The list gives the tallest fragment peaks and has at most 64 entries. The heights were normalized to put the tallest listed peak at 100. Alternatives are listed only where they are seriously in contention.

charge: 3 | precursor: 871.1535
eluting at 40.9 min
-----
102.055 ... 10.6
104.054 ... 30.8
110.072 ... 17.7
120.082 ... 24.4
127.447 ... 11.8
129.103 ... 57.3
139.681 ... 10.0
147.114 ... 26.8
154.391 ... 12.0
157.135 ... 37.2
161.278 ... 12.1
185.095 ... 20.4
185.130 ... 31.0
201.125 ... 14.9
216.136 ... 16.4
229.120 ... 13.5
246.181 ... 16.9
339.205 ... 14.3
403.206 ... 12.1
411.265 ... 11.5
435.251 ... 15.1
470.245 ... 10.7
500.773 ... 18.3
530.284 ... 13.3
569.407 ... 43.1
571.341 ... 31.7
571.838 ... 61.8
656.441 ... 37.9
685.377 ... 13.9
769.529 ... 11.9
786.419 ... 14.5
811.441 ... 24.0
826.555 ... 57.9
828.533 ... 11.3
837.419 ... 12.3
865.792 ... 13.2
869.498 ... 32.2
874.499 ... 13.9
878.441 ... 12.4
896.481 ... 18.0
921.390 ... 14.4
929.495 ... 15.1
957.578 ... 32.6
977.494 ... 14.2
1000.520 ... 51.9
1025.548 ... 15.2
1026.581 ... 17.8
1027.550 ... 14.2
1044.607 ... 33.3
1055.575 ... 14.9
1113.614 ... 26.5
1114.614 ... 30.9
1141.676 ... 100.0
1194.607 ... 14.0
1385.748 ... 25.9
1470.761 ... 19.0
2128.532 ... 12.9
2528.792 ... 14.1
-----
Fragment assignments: {"y1": 147.114, "y2": 246.181, "y5": 569.407, "y6": 656.441, "y7": 769.529, "y8": 826.555, "y9": 957.578, "y10": 1044.607, "y11": 1141.676, "y11^2+": 571.341, "y13": 1385.748, "b2": 185.130, "b4": 403.206, "b8": 869.498, "b8^2+": 435.251, "b9": 1000.520, "b9^2+": 500.773, "b10": 1113.614, "b13": 1470.761, "y1-18": 129.103, "a2": 157.135, "int(PS)": 185.095, "int(LS)": 201.125, "int(SK)": 216.136, "int(LD)": 229.120, "int(PQL)": 339.205, "int(LSPL)": 411.265, "int(PQLM)": 470.245, "imm. E": 102.055, "imm. M": 104.054, "b10 M+1": 1114.614}
Interpretation: ALMSKPQLMLLDEPSMGLSPLLVK (99%)
Modifications: none; Elemental formula: C117H203N27O33S3; Mass error: +7.2 ppm; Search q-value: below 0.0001; From protein: ABC transporter (DEACI_0431, A0A8S0WE29); Location: 148-171; Taxon: Acididesulfobacillus acetoxydans; Neutral mass: 2610.439 Da

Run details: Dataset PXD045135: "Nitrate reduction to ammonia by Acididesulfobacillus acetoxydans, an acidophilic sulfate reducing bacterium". Organism of origin: Acididesulfobacillus acetoxydans. Recorded for this sample: strain: DSM 29876; material: cells; medium: anoxic basal medium with glycerol and yeast extract; time: mid-exponential phase; treatment: nitrate as electron acceptor (20 mM nitrate). Protease used: trypsin. Spectra were acquired by HCD fragmentation; the instrument was Orbitrap Exploris 480.